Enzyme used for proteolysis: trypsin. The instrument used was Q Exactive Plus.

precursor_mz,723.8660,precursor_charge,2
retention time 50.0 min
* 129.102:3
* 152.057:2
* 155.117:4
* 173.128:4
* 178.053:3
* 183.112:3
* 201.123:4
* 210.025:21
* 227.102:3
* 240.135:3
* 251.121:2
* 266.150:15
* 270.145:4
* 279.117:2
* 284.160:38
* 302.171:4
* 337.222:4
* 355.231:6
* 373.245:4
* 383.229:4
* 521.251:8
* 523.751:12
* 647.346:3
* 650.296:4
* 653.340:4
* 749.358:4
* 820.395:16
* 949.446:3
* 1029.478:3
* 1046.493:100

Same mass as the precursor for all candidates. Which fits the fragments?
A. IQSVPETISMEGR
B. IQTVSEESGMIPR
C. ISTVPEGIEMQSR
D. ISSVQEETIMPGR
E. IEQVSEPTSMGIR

C, peptide ISTVPEGIEMQSR.

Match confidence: 99%
What each peak is:
1046.493: y9
284.160: b3-H2O
820.395: y7
523.751: y9^2
521.251: y4
173.128: a2
201.123: b2
383.229: b4-H2O
650.296: y5
302.171: b3
227.102: internal PE
183.112: b2-H2O
1029.478: y9-NH3
949.446: y8